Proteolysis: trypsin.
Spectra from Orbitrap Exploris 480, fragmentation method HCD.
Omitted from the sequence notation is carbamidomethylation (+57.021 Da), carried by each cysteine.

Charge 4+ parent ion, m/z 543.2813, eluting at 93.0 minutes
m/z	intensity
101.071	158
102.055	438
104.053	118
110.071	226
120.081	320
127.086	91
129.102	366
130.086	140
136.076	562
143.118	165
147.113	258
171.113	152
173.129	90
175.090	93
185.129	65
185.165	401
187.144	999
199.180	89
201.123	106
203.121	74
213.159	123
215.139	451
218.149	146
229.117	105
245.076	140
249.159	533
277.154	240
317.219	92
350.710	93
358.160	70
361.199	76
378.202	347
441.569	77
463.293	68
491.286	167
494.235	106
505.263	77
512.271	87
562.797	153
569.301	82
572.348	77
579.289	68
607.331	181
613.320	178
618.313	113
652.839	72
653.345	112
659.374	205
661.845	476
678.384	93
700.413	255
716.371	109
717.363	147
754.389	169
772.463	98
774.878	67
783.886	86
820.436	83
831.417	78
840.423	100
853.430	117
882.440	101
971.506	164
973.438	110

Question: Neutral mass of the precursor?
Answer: Mass (neutral) 2169.096 Da, computed as (m/z − 1.00728) × 4.

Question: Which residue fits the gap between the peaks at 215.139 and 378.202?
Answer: The gap is 163.063, which matches tyrosine (Y), residue mass 163.063.

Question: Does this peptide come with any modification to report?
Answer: No, none to report.

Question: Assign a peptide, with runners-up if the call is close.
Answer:
#1 TLYILDEPTTGLHFHDVAK: 0.90

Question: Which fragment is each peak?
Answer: y1 147.113, y2 218.149, y3 317.219, y5 569.301, y6 716.371, y7 853.430, y9²⁺ 512.271, y10²⁺ 562.797, y11²⁺ 613.320, y12²⁺ 661.845, y12³⁺ 441.569, y14²⁺ 783.886, y15²⁺ 840.423, b2 215.139, b3 378.202, b4 491.286, y1-H2O 129.102, y1-NH3 130.086, y2-NH3 201.123, y12-H2O²⁺ 652.839, y13-H2O²⁺ 717.363, y14-H2O²⁺ 774.878, y15-H2O²⁺ 831.417, a2 187.144, a4 463.293, int GL-CO 143.118, int GL 171.113, int LD 229.117, int DE 245.076, int LY-CO 249.159, int LY 277.154, int LDE 358.160, int YILD 505.263, imm E 102.055, imm H 110.071, imm F 120.081, imm Y 136.076, y12-H2O²⁺ iso1 653.345

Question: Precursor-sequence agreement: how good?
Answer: Theoretical m/z = 543.2849, thus error = -6.7 ppm.

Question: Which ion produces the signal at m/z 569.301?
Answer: The ion observed at m/z 569.301 is y5. It represents the last 5 residues (HDVAK), charge 1+.

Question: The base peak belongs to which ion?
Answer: The m/z 187.144 peak is a2, meaning the first 2 residues (TL), charge 1+, minus CO.

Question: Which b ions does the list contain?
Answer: b2, b3 and b4.